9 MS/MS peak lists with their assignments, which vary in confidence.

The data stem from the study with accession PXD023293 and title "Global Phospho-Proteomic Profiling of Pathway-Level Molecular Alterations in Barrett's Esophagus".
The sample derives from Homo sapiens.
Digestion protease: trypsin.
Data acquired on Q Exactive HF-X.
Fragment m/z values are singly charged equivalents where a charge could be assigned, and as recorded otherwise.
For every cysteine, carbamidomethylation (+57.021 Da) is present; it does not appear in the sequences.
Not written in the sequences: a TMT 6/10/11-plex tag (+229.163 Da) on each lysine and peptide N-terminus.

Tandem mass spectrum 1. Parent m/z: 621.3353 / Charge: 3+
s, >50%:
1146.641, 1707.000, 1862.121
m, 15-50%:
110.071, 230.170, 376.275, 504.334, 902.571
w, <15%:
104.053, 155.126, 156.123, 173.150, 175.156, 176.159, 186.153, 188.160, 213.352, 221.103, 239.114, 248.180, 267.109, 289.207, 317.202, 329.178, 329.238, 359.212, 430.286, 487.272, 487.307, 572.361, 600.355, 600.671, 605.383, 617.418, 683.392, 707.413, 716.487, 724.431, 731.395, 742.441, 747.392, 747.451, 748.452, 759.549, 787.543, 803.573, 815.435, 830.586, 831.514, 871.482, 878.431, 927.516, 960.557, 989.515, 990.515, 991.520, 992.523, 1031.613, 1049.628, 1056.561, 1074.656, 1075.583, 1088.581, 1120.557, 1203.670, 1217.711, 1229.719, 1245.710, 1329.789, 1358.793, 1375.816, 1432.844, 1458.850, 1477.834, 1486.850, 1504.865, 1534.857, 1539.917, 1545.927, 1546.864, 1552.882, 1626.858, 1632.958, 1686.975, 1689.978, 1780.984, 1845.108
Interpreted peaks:
- 376.275: y1
- 504.334: y2
- 605.383: y3
- 742.441: y4
- 871.482: y5
- 359.212: b1
- 487.272: b2
- 600.355: b3
- 731.395: b4
- 878.431: b5
- 991.520: b6
- 1120.557: b7
- 487.307: y2-NH3
- 724.431: y4-H2O
- 927.516: b6-CH4SO
- 1056.561: b7-CH4SO
- 572.361: a3
- 104.053: imm. M
- 110.071: imm. H
- 230.170: cleaved tag
Rank 1: EQIMM(ox)LEHTQK
Certainty: toss-up, 50%
Could also be: EQIM(ox)MLEHTQK (toss-up, 50%)

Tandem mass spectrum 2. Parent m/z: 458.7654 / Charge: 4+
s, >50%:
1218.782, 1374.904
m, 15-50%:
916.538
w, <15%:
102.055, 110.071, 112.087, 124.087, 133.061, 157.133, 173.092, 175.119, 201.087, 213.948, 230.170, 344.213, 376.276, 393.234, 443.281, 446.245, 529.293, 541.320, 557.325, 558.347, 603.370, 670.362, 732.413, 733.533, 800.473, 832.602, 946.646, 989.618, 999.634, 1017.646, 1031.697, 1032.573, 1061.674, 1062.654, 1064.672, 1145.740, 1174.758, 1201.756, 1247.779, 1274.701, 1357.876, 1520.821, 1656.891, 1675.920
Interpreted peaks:
- 175.119: y1
- 558.347: y4
- 800.473: y6
- 446.245: b2
- 1032.573: b5
- 1274.701: b7
- 541.320: y4-NH3
- 670.362: y5-NH3
- 102.055: imm. E
- 112.087: imm. R-NH3
- 230.170: cleaved tag
Rank 1: SENKDIENLRR
Certainty: very likely, 90%
Could also be: none in contention
Chemical formula: C71[13C]8H136N22[15N]2O25
Share of listed intensity explained: 14%
Residues the ladder does not order: S1-E2, N3-D5, I6-E7, N8-R10

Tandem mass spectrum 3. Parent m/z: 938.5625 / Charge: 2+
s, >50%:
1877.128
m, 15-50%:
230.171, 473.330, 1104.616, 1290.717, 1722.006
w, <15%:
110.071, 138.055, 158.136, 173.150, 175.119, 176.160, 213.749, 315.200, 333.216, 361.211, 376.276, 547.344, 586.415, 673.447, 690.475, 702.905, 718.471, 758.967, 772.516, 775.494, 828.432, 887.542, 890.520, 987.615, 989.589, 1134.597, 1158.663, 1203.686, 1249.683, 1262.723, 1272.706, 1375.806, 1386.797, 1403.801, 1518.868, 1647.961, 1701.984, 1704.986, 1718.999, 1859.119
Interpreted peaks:
- 376.276: y1
- 473.330: y2
- 586.415: y3
- 673.447: y4
- 772.516: y5
- 887.542: y6
- 1158.663: y9
- 361.211: b1
- 718.471: b2
- 775.494: b3
- 890.520: b4
- 989.589: b5
- 1104.616: b6
- 1203.686: b7
- 1290.717: b8
- 1403.801: b9
- 1272.706: b8-H2O
- 333.216: a1
- 690.475: a2
- 1262.723: a8
- 1375.806: a9
- 230.171: cleaved tag
Rank 1: MKGDVDVSLPK
Certainty: near certain, 99%
Could also be: none in contention
Chemical formula: C75[13C]12H149N16[15N]3O23S
Share of listed intensity explained: 53%
Residues the ladder does not order: none

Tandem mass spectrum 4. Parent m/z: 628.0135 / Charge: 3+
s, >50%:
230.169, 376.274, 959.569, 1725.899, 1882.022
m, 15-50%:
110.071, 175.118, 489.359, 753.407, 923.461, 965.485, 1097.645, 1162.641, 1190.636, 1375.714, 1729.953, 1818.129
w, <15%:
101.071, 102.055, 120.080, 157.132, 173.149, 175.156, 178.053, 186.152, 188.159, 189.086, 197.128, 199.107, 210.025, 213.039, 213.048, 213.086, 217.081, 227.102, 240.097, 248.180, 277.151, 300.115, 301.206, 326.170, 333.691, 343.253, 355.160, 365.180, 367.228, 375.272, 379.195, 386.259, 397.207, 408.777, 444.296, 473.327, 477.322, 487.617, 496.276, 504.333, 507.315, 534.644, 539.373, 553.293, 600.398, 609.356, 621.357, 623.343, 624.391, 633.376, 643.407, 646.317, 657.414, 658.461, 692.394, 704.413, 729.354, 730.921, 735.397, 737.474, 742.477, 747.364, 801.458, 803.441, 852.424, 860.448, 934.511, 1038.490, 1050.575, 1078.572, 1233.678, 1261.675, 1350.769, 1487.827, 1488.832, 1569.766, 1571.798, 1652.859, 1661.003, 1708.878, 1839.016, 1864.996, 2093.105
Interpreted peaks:
- 376.274: y1
- 507.315: y2
- 621.357: y3
- 692.394: y4
- 852.424: y5
- 923.461: y6
- 1038.490: y7
- 301.206: b1
- 658.461: b2
- 959.569: b4
- 1190.636: b6
- 1261.675: b7
- 1375.714: b8
- 1162.641: a6
- 1233.678: a7
- 1882.022: precursor
- 230.169: cleaved tag
Rank 1: AKWDACANMK
Certainty: near certain, 99%
Could also be: none in contention
Chemical formula: C74[13C]12H139N18[15N]3O21S2
Share of listed intensity explained: 37%
Residues the ladder does not order: none

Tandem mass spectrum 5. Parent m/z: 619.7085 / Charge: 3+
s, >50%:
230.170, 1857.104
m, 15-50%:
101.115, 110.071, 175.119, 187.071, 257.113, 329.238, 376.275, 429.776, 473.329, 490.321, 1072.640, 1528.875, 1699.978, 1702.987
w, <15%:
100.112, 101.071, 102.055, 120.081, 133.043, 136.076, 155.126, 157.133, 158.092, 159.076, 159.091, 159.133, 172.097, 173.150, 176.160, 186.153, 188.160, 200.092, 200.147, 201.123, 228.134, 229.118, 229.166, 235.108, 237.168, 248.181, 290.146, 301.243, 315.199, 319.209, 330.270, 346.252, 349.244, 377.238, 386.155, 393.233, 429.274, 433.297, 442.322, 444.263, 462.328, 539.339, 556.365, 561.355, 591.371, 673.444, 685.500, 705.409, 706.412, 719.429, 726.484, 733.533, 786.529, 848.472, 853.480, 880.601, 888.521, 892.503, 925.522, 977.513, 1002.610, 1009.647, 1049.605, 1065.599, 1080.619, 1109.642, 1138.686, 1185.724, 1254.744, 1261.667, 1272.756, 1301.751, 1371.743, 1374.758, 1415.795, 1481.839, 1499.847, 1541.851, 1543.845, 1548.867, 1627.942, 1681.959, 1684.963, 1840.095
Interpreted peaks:
- 376.275: y1
- 733.533: y2
- 880.601: y3
- 1009.647: y4
- 1138.686: y5
- 1301.751: y6
- 1415.795: y7
- 1528.875: y8
- 329.238: b1
- 442.322: b2
- 556.365: b3
- 719.429: b4
- 848.472: b5
- 977.513: b6
- 1481.839: b8
- 539.339: b3-NH3
- 301.243: a1
- 1857.104: precursor
- 102.055: imm. E
- 120.081: imm. F
- 136.076: imm. Y
- 230.170: cleaved tag
Rank 1: VINYEEFKK
Certainty: near certain, 99%
Could also be: none in contention
Chemical formula: C79[13C]12H144N15[15N]3O22
Share of listed intensity explained: 38%
Residues the ladder does not order: none

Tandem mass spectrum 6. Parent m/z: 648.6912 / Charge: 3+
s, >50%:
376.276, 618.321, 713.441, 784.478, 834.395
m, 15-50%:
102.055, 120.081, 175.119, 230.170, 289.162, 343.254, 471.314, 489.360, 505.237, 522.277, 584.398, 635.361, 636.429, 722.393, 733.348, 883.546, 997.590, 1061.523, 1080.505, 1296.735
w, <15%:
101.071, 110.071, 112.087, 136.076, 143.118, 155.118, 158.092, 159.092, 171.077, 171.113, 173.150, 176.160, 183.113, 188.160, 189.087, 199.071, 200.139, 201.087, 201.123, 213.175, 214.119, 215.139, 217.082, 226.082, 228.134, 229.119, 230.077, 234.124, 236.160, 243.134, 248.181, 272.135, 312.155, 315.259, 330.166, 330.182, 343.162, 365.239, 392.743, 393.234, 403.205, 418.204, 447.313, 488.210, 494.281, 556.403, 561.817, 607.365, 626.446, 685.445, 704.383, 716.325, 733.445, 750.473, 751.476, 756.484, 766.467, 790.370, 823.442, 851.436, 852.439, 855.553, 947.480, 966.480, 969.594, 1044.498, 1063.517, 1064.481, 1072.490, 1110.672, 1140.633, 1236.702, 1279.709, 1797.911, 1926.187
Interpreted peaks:
- 175.119: y1
- 289.162: y2
- 418.204: y3
- 505.237: y4
- 618.321: y5
- 733.348: y6
- 834.395: y7
- 947.480: y8
- 1061.523: y9
- 343.254: b1
- 471.314: b2
- 584.398: b3
- 713.441: b4
- 784.478: b5
- 883.546: b6
- 997.590: b7
- 1110.672: b8
- 158.092: y1-NH3
- 272.135: y2-NH3
- 488.210: y4-NH3
- 716.325: y6-NH3
- 1044.498: y9-NH3
- 766.467: b5-H2O
- 315.259: a1
- 556.403: a3
- 685.445: a4
- 756.484: a5
- 855.553: a6
- 969.594: a7
- 143.118: int AV-CO
- 171.113: int AV
- 183.113: int LS-H2O
- 189.087: int TD-CO
- 199.071: int TD-H2O
- 200.139: int NI-CO
- 201.087: int EA
- 201.123: int LS
- 214.119: int VN
- 215.139: int IT
- 217.082: int TD
- 228.134: int NI
- 229.119: int DL
- 243.134: int LE
- 312.155: int ITD-H2O
- 330.166: int ITD
- 101.071: imm. Q
- 102.055: imm. E
- 112.087: imm. R-NH3
- 230.170: cleaved tag
Rank 1: LQLEAVNITDLSENR
Certainty: near certain, 99%
Could also be: none in contention
Chemical formula: C80[13C]4H143N22[15N]O29
Share of listed intensity explained: 62%
Residues the ladder does not order: none

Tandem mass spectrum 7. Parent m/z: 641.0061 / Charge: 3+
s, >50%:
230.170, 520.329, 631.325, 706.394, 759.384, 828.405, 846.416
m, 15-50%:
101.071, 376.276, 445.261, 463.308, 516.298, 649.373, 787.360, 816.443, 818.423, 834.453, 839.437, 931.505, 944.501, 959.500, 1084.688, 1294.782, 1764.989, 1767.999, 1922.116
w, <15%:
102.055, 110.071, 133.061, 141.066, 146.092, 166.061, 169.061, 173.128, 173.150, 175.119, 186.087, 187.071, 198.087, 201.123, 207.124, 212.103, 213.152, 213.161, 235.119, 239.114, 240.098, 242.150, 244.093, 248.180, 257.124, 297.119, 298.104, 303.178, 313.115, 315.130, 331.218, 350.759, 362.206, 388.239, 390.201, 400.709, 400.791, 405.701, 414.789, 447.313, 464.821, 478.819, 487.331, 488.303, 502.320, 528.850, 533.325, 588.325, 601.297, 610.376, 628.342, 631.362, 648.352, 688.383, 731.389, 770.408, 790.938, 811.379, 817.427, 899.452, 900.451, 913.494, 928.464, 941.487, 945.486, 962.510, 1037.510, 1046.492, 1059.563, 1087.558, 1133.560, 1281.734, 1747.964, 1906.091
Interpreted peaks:
- 376.276: y1
- 463.308: y2
- 520.329: y3
- 649.373: y4
- 706.394: y5
- 834.453: y6
- 962.510: y7
- 331.218: b1
- 388.239: b2
- 445.261: b3
- 516.298: b4
- 631.325: b5
- 759.384: b6
- 846.416: b7
- 959.500: b8
- 1087.558: b9
- 502.320: y3-H2O
- 631.362: y4-H2O
- 688.383: y5-H2O
- 816.443: y6-H2O
- 817.427: y6-NH3
- 944.501: y7-H2O
- 945.486: y7-NH3
- 828.405: b7-H2O
- 941.487: b8-H2O
- 488.303: a4
- 731.389: a6
- 818.423: a7
- 931.505: a8
- 1059.563: a9
- 173.128: int SL-CO
- 186.087: int QG
- 187.071: int AD
- 201.123: int SL
- 242.150: int LQ
- 244.093: int DQ
- 257.124: int QQ
- 315.130: int ADQ
- 101.071: imm. Q
- 102.055: imm. E
- 230.170: cleaved tag
Rank 1: TGGADQSLQQGEGSK
Certainty: near certain, 99%
Could also be: none in contention
Chemical formula: C73[13C]8H135N21[15N]2O30
Share of listed intensity explained: 67%
Residues the ladder does not order: none

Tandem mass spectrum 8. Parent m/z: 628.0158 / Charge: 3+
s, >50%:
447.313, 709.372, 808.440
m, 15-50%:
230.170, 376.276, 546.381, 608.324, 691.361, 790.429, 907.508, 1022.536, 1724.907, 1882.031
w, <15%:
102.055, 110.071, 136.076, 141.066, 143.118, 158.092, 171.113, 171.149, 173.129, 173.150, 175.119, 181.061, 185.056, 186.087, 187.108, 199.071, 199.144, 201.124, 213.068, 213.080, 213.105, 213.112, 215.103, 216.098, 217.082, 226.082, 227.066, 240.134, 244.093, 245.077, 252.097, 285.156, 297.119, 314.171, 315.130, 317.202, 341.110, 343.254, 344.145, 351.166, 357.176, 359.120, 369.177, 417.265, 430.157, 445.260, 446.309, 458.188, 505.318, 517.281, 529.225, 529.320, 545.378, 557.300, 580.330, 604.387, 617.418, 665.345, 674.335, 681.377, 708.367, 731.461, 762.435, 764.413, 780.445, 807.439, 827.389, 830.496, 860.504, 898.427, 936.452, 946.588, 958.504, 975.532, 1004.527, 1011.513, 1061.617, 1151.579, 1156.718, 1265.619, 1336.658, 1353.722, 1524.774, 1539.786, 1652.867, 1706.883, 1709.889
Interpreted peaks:
- 376.276: y1
- 505.318: y2
- 604.387: y3
- 946.588: y6
- 1061.617: y7
- 1353.722: y9
- 1539.786: y11
- 343.254: b1
- 529.320: b3
- 936.452: b6
- 830.496: y5-NH3
- 1882.031: precursor
- 102.055: imm. E
- 136.076: imm. Y
- 230.170: cleaved tag
Rank 1: LGEYEDVSRVEK
Certainty: very likely, 90%
Could also be: none in contention
Chemical formula: C77[13C]8H138N18[15N]2O27
Share of listed intensity explained: 19%
Residues the ladder does not order: G2-E3, Y4-E5, V7-R9

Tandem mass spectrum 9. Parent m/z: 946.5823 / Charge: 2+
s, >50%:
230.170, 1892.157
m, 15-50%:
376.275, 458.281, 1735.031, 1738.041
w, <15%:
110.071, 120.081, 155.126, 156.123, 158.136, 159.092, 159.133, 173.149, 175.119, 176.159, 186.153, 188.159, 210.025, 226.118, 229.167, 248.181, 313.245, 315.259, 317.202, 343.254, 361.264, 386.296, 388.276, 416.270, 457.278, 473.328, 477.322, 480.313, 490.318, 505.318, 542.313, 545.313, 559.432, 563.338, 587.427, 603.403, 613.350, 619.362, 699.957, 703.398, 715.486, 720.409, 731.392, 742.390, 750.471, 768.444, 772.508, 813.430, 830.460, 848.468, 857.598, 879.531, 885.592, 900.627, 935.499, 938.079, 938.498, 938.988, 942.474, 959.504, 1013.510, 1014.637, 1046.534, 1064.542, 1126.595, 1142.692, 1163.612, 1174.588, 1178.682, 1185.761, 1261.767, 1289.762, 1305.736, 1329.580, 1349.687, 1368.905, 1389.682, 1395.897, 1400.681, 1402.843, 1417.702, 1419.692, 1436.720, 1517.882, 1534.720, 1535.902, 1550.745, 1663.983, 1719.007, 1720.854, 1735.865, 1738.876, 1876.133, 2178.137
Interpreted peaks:
- 376.275: y1
- 490.318: y2
- 603.403: y3
- 750.471: y4
- 1305.736: y9
- 587.427: b1
- 715.486: b2
- 772.508: b3
- 885.592: b4
- 1014.637: b5
- 1142.692: b6
- 1289.762: b7
- 1402.843: b8
- 563.338: b6-NH3^2+
- 559.432: a1
- 857.598: a4
- 1261.767: a7
- 1892.157: precursor
- 120.081: imm. F
- 230.170: cleaved tag
Rank 1: KQGLEQFINK
Certainty: very likely, 90%
Could also be: none in contention
Chemical formula: C78[13C]12H149N18[15N]3O22
Share of listed intensity explained: 43%
Residues the ladder does not order: none